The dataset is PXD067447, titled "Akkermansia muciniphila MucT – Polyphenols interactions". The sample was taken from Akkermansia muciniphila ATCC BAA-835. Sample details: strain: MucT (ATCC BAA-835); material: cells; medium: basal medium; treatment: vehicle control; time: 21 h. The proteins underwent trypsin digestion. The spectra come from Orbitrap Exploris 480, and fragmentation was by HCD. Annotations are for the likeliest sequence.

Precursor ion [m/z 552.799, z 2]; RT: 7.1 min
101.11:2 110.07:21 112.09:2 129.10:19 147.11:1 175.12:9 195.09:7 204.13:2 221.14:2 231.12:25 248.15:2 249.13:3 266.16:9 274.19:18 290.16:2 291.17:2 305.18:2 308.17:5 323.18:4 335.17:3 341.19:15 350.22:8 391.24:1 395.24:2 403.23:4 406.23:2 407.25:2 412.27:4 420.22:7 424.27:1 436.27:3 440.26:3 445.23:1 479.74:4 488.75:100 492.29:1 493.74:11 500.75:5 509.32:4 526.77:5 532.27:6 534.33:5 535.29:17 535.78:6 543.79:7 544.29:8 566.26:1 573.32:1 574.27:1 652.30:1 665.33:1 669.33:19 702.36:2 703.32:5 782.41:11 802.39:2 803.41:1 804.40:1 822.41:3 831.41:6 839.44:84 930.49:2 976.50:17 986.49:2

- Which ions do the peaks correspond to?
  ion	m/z
y8++	488.75
y7+	839.44
imm(H)	110.07
y5+	669.33
y2+	274.19
y8+	976.50
y6+	782.41
b2+	266.16
y1+	175.12
precursor-NH3++	544.29
precursor-H2O++	543.79
y7++	420.22
int(HG)	195.09
b7+	831.41
y4+	532.27
int(HGL)	308.17
y3+	403.23
y8-H2O++	479.74
b3+	323.18
b2-NH3+	249.13
y5++	335.17
b4+	436.27
y7-NH3+	822.41
a1+	101.11
b8+	930.49
b2-H2O+	248.15
b6+	702.36
imm(R-NH3)	112.09
b5+	573.32
a7+	803.41
y5-NH3+	652.30
int(HGLH)	445.23

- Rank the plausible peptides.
  KHGLHEEVR
Assignment confidence: secure, 99%

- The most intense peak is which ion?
  m/z 488.75, ion y8++, the last 8 residues (HGLHEEVR), charge 2+.

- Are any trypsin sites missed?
  Cleavage was missed after K1, for a total of 1.

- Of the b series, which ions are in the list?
  b2, b3, b4, b5, b6, b7 and b8.

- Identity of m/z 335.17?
  The ion at m/z 335.17 is y5++, corresponding to the last 5 residues (HEEVR), charge 2+.